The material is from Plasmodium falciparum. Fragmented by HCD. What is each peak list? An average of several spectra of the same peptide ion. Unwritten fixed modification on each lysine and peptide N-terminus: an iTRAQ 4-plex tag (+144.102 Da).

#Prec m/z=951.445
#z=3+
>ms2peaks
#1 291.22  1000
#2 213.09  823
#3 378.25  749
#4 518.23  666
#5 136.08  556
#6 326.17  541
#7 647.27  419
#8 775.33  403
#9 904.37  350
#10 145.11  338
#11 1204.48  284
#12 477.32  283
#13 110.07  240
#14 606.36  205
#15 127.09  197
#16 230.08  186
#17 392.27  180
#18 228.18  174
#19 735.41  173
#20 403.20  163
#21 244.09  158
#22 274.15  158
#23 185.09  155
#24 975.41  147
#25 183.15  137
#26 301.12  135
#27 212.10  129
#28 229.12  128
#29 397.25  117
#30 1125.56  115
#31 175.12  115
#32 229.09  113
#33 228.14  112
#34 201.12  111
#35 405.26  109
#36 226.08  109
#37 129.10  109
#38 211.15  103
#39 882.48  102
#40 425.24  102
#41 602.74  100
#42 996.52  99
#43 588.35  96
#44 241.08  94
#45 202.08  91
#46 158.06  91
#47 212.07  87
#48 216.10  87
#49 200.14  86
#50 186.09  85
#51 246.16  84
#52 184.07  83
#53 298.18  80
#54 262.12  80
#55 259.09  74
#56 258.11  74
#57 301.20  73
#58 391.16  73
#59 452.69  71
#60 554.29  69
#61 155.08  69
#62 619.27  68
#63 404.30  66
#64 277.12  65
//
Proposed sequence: EEDEQEANDVPDLVENFEEVSK, probability 99%
Molecular formula: C115[13C]6H186N28[15N]2O49
Calculated monoisotopic mass: 2851.3127 Da
Matched intensity: 74%
Ions assigned:
145.11,intact tag
185.09,int PD-CO
186.09,int AN
201.12,int DL-CO
202.08,int ND-CO
213.09,int PD
216.10,int EN-CO
226.08,int EN-H2O
229.12,int DL
230.08,int ND
241.08,int EE-H2O
244.09,int EN
246.16,a1
258.11,int EQ
259.09,int EE
262.12,int NF
274.15,b1
277.12,int FE
291.22,y1
301.12,int AND
326.17,int PDL
378.25,y2
391.16,int ENF
403.20,b2
425.24,int VPDL
477.32,y3
518.23,b3
554.29,int PDLVE
588.35,y4-H2O
606.36,y4
619.27,a4
647.27,b4
735.41,y5
775.33,b5
882.48,y6
904.37,b6
975.41,b7
996.52,y7
1125.56,y8
1204.48,b9